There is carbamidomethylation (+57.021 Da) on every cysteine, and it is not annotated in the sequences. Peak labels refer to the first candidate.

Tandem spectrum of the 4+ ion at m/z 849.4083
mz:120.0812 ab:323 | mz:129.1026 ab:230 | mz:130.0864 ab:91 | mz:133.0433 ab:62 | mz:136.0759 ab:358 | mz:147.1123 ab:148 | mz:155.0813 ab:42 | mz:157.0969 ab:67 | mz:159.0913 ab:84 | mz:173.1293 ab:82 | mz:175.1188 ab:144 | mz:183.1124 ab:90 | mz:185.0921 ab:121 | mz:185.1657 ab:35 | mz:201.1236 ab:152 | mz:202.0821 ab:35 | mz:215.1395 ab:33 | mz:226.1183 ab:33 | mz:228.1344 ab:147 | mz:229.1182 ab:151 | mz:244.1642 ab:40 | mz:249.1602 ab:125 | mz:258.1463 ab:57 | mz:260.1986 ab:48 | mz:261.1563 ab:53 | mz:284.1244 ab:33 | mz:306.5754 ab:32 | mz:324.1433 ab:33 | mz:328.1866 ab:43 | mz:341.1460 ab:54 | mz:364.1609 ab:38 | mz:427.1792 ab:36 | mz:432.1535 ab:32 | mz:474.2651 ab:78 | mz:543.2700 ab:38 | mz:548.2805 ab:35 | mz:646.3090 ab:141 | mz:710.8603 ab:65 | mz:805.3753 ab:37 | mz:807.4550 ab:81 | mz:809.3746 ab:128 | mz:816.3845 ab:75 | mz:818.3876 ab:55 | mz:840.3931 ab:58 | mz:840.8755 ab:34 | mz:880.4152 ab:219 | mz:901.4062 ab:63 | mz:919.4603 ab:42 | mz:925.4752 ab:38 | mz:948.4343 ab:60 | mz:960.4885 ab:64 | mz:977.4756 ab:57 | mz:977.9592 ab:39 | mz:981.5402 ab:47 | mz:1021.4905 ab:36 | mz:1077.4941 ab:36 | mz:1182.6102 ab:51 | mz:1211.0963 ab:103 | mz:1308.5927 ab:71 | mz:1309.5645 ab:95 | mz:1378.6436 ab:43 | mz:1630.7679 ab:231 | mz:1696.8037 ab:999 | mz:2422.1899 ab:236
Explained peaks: y1 +R (175.12) | y4 +ELG (474.27) | y6 +GD (646.31) | y7 +Y (809.37) | y8 +A (880.42) | y15 (1630.77) | y17 2+ +WH (977.48) | y22 2+ (1211.10) | b2 +ID (229.12) | b3 +V (328.19) | b5 +QS (543.27) | a2 (201.12) | int(SPSC) (432.15) | imm(C(cam)) (133.04) | imm(Y) (136.08) | imm(W) (159.09)
Peptide matches:
1) IDVQSPSCSPTAVVWHPQHSSTIAYGDELGR: fairly confident
Modified residues: only the fixed ones | Molecular formula: C147H224N42O49S | Bond coverage: 11 of 30 | Protein: Methylosome protein WDR77 (wdr77, Q7SZR9) | Location: 196-226 | Observed mass: 3393.604 Da

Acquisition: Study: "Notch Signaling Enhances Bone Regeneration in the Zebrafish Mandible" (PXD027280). The sample was sourced from Danio rerio. Experimental condition: material: regenerating mandible tissue. Enzymatic digestion was performed using trypsin. Instrument for these spectra: Q Exactive HF. Fragment peaks have been charge-reduced to 1+ wherever their charge could be determined.